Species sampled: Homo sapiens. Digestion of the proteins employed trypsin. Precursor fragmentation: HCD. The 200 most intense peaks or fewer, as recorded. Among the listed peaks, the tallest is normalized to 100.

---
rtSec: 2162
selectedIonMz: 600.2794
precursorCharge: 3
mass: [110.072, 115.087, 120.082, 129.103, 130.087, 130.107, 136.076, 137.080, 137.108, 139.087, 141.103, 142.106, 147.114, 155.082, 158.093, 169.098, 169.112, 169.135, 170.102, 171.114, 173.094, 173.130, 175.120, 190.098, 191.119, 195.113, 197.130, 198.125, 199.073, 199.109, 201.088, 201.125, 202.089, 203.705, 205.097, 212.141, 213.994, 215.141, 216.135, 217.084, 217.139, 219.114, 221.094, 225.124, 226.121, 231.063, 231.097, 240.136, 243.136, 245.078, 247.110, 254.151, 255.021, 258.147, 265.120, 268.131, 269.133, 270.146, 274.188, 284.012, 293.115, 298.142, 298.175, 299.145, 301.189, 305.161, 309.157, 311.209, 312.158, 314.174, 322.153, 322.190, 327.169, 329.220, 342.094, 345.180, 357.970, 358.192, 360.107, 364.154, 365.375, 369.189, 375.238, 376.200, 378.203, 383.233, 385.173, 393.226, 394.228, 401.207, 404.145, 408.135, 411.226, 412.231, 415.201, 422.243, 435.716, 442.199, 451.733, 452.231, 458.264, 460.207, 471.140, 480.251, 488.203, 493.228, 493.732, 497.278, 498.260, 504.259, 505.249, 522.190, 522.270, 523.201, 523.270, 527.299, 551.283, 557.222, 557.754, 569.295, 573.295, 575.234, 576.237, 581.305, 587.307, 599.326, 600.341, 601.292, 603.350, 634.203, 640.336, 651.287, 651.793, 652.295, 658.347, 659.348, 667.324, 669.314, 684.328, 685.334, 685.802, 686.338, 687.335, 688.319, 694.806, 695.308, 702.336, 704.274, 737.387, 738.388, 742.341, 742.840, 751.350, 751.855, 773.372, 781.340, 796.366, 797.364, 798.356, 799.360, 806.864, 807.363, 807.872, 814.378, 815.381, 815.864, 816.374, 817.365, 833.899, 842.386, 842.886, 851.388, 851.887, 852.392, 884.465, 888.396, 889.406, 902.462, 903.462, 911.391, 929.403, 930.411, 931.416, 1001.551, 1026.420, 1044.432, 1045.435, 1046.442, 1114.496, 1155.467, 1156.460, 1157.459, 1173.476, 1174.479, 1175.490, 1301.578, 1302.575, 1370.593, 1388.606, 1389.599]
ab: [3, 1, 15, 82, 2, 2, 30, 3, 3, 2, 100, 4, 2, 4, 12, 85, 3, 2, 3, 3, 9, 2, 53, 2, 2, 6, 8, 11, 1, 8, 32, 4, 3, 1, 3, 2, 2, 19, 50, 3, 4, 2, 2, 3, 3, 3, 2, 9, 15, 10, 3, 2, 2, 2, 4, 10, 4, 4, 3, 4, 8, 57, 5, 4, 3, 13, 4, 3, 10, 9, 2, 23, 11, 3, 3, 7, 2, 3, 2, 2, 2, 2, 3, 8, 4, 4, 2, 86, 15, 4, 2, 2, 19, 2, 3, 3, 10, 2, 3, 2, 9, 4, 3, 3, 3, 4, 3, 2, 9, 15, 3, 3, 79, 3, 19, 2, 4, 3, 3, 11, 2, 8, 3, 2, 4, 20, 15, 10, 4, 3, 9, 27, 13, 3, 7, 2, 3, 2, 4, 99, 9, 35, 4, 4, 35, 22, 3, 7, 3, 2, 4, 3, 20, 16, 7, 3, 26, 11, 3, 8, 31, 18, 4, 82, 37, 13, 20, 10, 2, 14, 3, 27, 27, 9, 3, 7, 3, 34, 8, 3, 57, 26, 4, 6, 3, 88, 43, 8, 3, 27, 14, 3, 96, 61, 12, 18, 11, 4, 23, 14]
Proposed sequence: PAELSKEDDEYEAFR 99%
Mass error: +5.9 ppm
Cleavages seen: 14 of 14
Protein match: SURP and G-patch domain-containing protein 1 (SUGP1, Q8IWZ8)
Location: 609-623
Neutral mass: 1797.816 Da
Peak annotations:
ion	m/z
Imm-F	120.08
Imm-Y	136.08
Imm-Y 13C	137.08
a2	141.10
a2 13C	142.11
y1-NH3	158.09
b2	169.10
b2 13C	170.10
int AE-CO	173.09
int LS-CO	173.13
y1	175.12
int AF-CO	191.12
int SK-H2O	198.13
int AE	201.09
int LS	201.13
int EL-CO	215.14
int SK	216.14
int ED-CO	217.08
int SK 13C	217.14
int AF	219.11
int EL-H2O	225.12
int DD	231.06
int KE-H2O	240.14
int EL	243.14
int ED	245.08
int KE	258.15
int EY-CO	265.12
a3	270.15
int EY	293.12
b3	298.14
b3 13C	299.15
y2-NH3	305.16
int LSK-H2O	311.21
int AEL	314.17
y2	322.19
int SKE-H2O	327.17
int LSK	329.22
int EDD-H2O	342.09
int SKE	345.18
int EDD	360.11
int YEA	364.15
y3-NH3	376.20
b7++	378.20
a4	383.23
y3	393.23
y3 13C	394.23
int AELS	401.21
b4	411.23
b4 13C	412.23
b8++	435.72
int ELSK	458.26
int SKED	460.21
b5-H2O	480.25
int KEDD	488.20
b9++	493.23
b9++ 13C	493.73
b5	498.26
y4-H2O	504.26
y4	522.27
y4 13C	523.27
b10++	557.75
y10++	651.29
y10++ 13C	651.79
y10++ 13C2	652.30
y5-H2O	667.32
y5	685.33
y11-H2O++	685.80
y5 13C	686.34
y5 13C2	687.34
y11++	694.81
y11++ 13C	695.31
b7-H2O	737.39
b7-H2O 13C	738.39
y12-H2O++	742.34
y12-H2O++ 13C	742.84
y12++	751.35
y12++ 13C	751.86
y6-H2O	796.37
y6-H2O 13C	797.36
y13-H2O++	806.86
y13-H2O++ 13C	807.36
y13-H2O++ 13C2	807.87
y6	814.38
y6 13C	815.38
y13++	815.86
y14-H2O++	842.39
y14-H2O++ 13C	842.89
y14++	851.39
y14++ 13C	851.89
y14++ 13C2	852.39
y7-H2O	911.39
y7	929.40
y7 13C	930.41
y7 13C2	931.42
y8-H2O	1026.42
y8	1044.43
y8 13C	1045.44
y8 13C2	1046.44
b10	1114.50
y9-H2O	1155.47
y9	1173.48
y9 13C	1174.48
y9 13C2	1175.49
y10	1301.58
y10 13C	1302.58
y11-H2O	1370.59
y11	1388.61
y11 13C	1389.60